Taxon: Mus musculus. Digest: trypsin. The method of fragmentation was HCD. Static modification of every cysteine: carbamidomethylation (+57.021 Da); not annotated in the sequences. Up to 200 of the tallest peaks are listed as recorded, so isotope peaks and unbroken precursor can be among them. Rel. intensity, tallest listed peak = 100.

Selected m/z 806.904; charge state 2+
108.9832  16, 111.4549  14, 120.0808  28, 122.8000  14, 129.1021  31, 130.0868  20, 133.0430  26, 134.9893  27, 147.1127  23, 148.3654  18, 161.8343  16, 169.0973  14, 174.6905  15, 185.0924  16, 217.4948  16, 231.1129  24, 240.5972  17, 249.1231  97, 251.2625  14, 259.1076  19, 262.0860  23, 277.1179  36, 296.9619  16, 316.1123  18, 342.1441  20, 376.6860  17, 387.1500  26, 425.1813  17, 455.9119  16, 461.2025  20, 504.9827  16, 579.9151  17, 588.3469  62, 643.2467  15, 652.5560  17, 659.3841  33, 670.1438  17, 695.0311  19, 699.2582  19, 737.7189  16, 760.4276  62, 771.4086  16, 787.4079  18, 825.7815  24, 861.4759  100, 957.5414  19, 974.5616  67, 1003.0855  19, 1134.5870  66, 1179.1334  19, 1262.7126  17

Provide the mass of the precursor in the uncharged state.
First m/z − 1.00728, then × 2: 1611.793 Da.

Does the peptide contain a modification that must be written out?
No.

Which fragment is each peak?
147.1127 -> y1 +K | 588.3469 -> y5 | 659.3841 -> y6 +A | 760.4276 -> y7 +T | 861.4759 -> y8 +T | 974.5616 -> y9 +L | 1134.5870 -> y10 +C | 277.1179 -> b2 +EF | 129.1021 -> y1-18 | 130.0868 -> y1-17 | 957.5414 -> y9-17 | 259.1076 -> b2-18 | 461.2025 -> b4-18 | 249.1231 -> a2 | 262.0860 -> int(TC) | 120.0808 -> imm(F) | 133.0430 -> imm(C(cam))

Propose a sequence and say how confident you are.
EFTTCLTTAGVREK
Est. probability: 0.99

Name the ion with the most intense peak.
That peak, m/z 861.4759, is y8: the last 8 residues (TTAGVREK), charge 1+.